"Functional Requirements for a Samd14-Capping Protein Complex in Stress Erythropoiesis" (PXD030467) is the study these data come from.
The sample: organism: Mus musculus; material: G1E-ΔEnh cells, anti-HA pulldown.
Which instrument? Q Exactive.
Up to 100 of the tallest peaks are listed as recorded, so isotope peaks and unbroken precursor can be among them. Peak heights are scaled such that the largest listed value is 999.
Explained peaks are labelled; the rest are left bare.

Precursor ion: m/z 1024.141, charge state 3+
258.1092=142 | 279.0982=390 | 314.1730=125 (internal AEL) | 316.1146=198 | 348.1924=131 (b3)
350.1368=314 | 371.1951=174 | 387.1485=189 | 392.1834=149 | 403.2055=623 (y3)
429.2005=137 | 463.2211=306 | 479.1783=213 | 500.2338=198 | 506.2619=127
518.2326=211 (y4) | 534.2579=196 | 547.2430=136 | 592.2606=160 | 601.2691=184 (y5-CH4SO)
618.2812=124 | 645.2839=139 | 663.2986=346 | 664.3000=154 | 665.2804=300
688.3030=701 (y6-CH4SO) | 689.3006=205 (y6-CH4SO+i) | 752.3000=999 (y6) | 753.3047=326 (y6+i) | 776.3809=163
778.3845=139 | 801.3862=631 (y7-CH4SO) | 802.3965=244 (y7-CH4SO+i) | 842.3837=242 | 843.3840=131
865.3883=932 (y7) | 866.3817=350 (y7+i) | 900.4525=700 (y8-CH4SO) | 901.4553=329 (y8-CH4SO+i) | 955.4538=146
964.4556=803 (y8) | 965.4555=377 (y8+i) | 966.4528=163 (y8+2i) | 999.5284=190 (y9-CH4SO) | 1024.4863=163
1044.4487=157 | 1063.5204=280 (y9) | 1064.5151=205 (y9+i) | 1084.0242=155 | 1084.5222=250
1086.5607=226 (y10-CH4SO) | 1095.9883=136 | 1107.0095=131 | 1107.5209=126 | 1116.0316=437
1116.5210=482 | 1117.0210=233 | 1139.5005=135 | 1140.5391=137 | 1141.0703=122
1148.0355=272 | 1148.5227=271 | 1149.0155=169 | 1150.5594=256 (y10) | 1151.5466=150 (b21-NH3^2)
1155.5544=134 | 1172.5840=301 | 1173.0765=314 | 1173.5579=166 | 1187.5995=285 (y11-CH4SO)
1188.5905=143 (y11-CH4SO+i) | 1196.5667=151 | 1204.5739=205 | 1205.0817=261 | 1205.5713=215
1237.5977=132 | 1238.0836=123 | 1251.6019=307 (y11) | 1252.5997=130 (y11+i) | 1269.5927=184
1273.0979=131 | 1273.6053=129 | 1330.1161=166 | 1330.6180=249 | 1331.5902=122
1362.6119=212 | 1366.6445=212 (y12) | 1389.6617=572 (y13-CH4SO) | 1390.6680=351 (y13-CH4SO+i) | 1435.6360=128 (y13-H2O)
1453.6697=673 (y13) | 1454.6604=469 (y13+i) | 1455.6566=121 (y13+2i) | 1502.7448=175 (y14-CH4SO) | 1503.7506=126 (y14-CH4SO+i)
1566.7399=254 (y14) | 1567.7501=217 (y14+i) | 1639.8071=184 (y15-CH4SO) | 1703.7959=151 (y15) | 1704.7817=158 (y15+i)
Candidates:
* ALYEAELSQ[Deamidated]MQ[Deamidated]THISDTSVVLSM[Oxidation]DNNR	0.45
* ALYEAELSQ[Deamidated]MQTHISDTSVVLSM[Oxidation]DNNR as its M+1 isotope	0.30
* ALYEAELSQMQ[Deamidated]THISDTSVVLSM[Oxidation]DNNR as its M+1 isotope	0.25
Measured neutral mass: 3069.401 Da